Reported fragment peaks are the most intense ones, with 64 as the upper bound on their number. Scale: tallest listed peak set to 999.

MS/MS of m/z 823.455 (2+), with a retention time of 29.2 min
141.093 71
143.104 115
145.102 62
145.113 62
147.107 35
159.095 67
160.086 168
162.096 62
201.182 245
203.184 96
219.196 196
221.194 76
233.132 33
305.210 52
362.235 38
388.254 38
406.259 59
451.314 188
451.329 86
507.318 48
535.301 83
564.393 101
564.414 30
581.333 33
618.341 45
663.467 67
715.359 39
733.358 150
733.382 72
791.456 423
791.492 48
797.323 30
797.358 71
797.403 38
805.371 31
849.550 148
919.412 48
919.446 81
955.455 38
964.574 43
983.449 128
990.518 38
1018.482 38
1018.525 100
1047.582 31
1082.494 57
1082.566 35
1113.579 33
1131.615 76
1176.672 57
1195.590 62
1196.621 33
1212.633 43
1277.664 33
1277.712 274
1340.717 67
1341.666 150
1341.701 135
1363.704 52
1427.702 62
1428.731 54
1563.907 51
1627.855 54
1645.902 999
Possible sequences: {"(+304.21)-TEM(+15.99)DWVLK(+304.21)": "99%"}
Mods: an iTRAQ 8-plex tag on the N-terminus, oxidation on M3 and an iTRAQ 8-plex tag on K8
Chemical formula: C60[13C]14H120N16[15N]2O21S
Explained intensity: 45%
Peak assignments: {"cleaved tag": 305.210, "b1": 406.259, "y1": 451.314, "b2": 535.301, "y2": 564.393, "b3-CH4SO": 618.341, "y3": 663.467, "b4-CH4SO": 733.358, "parent-CH4SO++": 791.456, "b4": 797.358, "y4": 849.550, "b5-CH4SO": 919.446, "y5": 964.574, "b5": 983.449, "b6": 1082.494, "b7": 1195.590, "parent": 1645.902}

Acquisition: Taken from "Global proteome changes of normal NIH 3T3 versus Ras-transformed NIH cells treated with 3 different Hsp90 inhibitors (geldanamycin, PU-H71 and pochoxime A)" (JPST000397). Sample species: Mus musculus. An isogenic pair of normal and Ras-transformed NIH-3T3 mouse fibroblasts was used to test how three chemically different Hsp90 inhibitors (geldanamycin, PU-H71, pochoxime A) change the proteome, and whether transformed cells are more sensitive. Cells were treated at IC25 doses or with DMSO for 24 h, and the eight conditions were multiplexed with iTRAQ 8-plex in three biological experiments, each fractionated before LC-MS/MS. Conditions of this sample: material: cultured fibroblast cells; time: 24 h treatment; medium: DMEM with 10% fetal bovine serum; mixed in run: normal NIH-3T3 and Ras-transformed NIH-3T3 cells treated with vehicle (DMSO), geldanamycin, PU-H71 or pochoxime A. The protease used was trypsin. The experiment used TripleTOF 5600 as its mass spectrometer.